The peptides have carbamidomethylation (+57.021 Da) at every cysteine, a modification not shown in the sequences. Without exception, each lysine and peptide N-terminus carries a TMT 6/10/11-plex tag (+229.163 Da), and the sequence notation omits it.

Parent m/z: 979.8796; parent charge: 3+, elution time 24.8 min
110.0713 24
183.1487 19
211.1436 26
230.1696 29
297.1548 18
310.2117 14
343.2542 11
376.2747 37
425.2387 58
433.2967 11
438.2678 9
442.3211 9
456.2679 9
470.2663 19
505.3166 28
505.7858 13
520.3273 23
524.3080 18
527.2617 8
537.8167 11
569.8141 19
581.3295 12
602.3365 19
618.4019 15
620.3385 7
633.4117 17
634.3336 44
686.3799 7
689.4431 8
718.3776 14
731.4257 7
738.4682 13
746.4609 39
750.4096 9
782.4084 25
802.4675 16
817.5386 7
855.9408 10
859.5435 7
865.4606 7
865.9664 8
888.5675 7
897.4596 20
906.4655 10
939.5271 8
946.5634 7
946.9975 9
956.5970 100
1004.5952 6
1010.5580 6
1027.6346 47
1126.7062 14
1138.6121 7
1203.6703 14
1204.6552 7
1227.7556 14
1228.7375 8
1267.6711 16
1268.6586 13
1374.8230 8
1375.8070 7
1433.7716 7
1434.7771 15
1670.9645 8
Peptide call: IVAM[+15.9949]AAHAQEPAQFTVAPIGAIEK
Estimated confidence: near certain
Mods: oxidation on M4 | Intensity explained: 71% | Bond coverage: 20 of 23 | From protein: Acetyl-CoA C-acyltransferase (D0Y83_11465, A0A222EVD0) | Protein positions: 281-304 | Organism: Qipengyuania flava | Measured neutral mass: 2936.617 Da | Order not shown by the fragments: A3-A5, P11-A12
Identified fragments: y1 = 376.2747, y2 = 505.3166, y3 = 618.4019, y4 = 689.4431, y5 = 746.4609, y6 = 859.5435, y7 = 956.5970, y8 = 1027.6346, y9 = 1126.7062, y10 = 1227.7556, y11 = 1374.8230, y14 = 1670.9645, b1 = 343.2542, b2 = 442.3211, b5 = 731.4257, b6 = 802.4675, b7 = 939.5271, b7++ = 470.2663, b8 = 1010.5580, b8++ = 505.7858, b9 = 1138.6121, b9++ = 569.8141, b10 = 1267.6711, b10++ = 634.3336, b12++ = 718.3776, b13++ = 782.4084, b14++ = 855.9408, b15++ = 906.4655, b6-CH4SO = 738.4682, b8-CH4SO = 946.5634, b10-CH4SO = 1203.6703, b15-H2O++ = 897.4596, b16-H2O++ = 946.9975, PI-CO internal = 183.1487, PI internal = 211.1436, PAQ internal = 297.1548, PIGAIE internal = 581.3295, imm H = 110.0713, tag ion = 230.1696

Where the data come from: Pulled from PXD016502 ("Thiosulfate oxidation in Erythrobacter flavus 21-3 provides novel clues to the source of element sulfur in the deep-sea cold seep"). Sample source (organism): Qipengyuania flava. Conditions of this sample: strain: 21-3; genome: CP032228; material: cells; genotype: wild type; medium: 2216E marine broth in artificial seawater. Digestion: trypsin. Measured on Q Exactive Plus (HCD).